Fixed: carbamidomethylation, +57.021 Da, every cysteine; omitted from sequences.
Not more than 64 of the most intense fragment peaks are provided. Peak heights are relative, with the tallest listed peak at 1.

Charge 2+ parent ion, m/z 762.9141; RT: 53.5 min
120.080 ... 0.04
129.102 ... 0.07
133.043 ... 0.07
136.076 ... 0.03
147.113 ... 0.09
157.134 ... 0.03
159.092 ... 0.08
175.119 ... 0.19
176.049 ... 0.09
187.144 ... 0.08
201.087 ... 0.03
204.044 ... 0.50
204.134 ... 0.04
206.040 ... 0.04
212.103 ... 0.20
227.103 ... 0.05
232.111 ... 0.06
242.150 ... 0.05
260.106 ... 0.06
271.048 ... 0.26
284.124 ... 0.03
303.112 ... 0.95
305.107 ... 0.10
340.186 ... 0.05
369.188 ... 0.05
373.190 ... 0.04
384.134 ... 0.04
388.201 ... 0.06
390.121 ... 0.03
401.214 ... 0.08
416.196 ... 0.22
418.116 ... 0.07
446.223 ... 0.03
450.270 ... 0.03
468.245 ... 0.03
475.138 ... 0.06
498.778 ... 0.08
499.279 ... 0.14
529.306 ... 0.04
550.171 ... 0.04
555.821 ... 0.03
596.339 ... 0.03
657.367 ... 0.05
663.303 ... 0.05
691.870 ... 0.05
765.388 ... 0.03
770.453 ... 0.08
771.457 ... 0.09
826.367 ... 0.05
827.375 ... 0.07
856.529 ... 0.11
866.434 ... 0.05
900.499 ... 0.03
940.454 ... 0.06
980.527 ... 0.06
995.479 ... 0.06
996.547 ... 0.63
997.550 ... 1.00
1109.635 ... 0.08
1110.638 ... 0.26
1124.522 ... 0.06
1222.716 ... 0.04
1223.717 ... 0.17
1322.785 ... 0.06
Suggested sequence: (carb)-CVILPEIQKPER, probability 99%
Modified residues: carbamylation on the N-terminus
Elemental formula: C66H113N19O20S
Share of listed intensity explained: 45%
Backbone bonds with an ion: 9 of 11
From protein: Protein transport protein Sec61 subunit alpha isoform 1 (SEC61A1, P61619)
Species: Homo sapiens
Precursor neutral mass: 1523.814 Da
Peaks accounted for: 175.119 y1; 401.214 y3; 529.306 y4; 657.367 y5; 770.453 y6; 996.547 y8; 498.778 y8++; 1109.635 y9; 1222.716 y10; 204.044 b1; 303.112 b2; 416.196 b3; 176.049 a1; 388.201 a3; 227.103 internal-PE; 242.150 internal-IQ; 340.186 internal-LPE; 468.245 internal-PEIQ; 596.339 internal-PEIQK; 133.043 C(cam) immonium

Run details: The sample was prepared from Homo sapiens. Sample conditions: clinical group: histologically normal; time: adult; material: CD4+ T cells; extract: basic reversed-phase peptide fractionation; method: basic reversed-phase fractionation, LTQ Orbitrap Elite; fraction: 10. Fragmented by HCD.